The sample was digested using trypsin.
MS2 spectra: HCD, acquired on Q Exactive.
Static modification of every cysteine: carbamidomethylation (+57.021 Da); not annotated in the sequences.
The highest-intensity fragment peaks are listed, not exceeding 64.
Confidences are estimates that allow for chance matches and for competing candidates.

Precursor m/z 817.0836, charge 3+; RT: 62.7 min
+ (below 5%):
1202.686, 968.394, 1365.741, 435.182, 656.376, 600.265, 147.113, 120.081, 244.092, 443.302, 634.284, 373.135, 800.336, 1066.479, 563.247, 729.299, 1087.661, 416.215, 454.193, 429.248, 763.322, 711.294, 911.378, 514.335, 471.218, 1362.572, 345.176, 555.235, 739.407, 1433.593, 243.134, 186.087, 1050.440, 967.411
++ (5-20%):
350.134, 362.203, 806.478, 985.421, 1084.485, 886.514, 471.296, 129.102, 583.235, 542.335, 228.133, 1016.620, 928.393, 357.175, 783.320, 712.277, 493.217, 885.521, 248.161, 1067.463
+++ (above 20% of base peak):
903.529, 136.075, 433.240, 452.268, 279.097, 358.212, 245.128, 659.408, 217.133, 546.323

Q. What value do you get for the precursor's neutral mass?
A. (m/z − 1.00728) × 3 = 2448.229 Da.

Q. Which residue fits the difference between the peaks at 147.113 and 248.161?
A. The peaks are 101.048 apart, matching threonine (T) with residue mass 101.048.

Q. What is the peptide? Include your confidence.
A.
1) GGLENEEAQGVYDALPFLIANTK | 99%

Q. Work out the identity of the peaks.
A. [(147.113, "y1"), (248.161, "y2"), (362.203, "y3"), (433.240, "y4"), (546.323, "y5"), (659.408, "y6"), (806.478, "y7"), (903.529, "y8"), (452.268, "y8 2+"), (1016.620, "y9"), (1087.661, "y10"), (1202.686, "y11"), (1365.741, "y12"), (228.133, "b3"), (357.175, "b4"), (471.218, "b5"), (600.265, "b6"), (729.299, "b7"), (800.336, "b8"), (928.393, "b9"), (985.421, "b10"), (1084.485, "b11"), (1362.572, "b13"), (1433.593, "b14"), (129.102, "y1-H2O"), (345.176, "y3-NH3"), (416.215, "y4-NH3"), (885.521, "y8-H2O"), (886.514, "y8-NH3"), (454.193, "b5-NH3"), (583.235, "b6-NH3"), (711.294, "b7-H2O"), (712.277, "b7-NH3"), (783.320, "b8-NH3"), (911.378, "b9-NH3"), (967.411, "b10-H2O"), (968.394, "b10-NH3"), (1066.479, "b11-H2O"), (1067.463, "b11-NH3"), (186.087, "int(QG)"), (217.133, "int(PF-CO)"), (243.134, "int(LE)"), (244.092, "int(EN)"), (245.128, "int(PF)"), (279.097, "int(YD)"), (350.134, "int(YDA)"), (358.212, "int(LPF)"), (373.135, "int(ENE)"), (429.248, "int(ALPF)"), (471.296, "int(LPFL)"), (542.335, "int(PFLIA)"), (656.376, "int(PFLIAN)"), (120.081, "imm. F"), (136.075, "imm. Y")]

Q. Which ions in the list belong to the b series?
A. b3, b4, b5, b6, b7, b8, b9, b10, b11, b13 and b14.

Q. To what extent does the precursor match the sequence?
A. The theoretical value, m/z 817.0797, yields a relative error of +4.8 ppm.